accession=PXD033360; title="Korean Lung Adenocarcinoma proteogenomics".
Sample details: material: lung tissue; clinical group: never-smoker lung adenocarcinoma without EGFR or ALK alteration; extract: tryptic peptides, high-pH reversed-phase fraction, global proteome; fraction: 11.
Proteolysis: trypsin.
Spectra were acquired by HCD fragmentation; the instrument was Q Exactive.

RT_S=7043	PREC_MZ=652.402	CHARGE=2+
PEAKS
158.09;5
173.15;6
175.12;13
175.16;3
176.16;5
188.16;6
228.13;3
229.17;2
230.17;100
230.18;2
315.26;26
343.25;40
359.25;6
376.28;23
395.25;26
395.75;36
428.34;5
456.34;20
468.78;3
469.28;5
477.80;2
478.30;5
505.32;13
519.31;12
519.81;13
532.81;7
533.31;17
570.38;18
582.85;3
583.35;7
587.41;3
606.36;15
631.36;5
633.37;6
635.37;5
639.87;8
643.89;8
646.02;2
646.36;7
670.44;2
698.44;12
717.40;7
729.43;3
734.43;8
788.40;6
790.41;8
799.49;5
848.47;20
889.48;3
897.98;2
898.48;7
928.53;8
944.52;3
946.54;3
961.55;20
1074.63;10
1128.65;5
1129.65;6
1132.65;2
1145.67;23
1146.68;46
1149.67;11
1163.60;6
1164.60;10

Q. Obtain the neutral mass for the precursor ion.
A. 1302.789 Da, calculated as (m/z − 1.00728) × 2.

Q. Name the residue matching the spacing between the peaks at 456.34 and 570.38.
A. A gap of 114.04 fits asparagine (N), residue mass 114.04.

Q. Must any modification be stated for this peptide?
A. Affirmative: a TMT 6/10/11-plex tag on the N-terminus and a TMT 6/10/11-plex tag on K7.

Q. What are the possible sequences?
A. (+229.16)-LLNQTEK(+229.16) (99%)

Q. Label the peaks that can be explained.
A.
- cleaved tag, 230.17
- a1, 315.26
- b1, 343.25
- y1, 376.28
- a2, 428.34
- b2, 456.34
- y2, 505.32
- b3, 570.38
- y3, 606.36
- parent-NH3²⁺, 643.89
- a4, 670.44
- b4, 698.44
- y4-NH3, 717.40
- y4, 734.43
- b5, 799.49
- y5, 848.47
- b6, 928.53
- y6-NH3, 944.52
- y6, 961.55

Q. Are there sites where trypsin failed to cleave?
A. The peptide contains none.

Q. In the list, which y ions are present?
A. y1, y2, y3, y4, y5 and y6.

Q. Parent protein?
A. Coronin-2A (CORO2A, Q92828), residues 426 to 432.

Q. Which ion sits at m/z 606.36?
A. The annotation at m/z 606.36 is y3, which stands for the last 3 residues (TEK), charge 1+.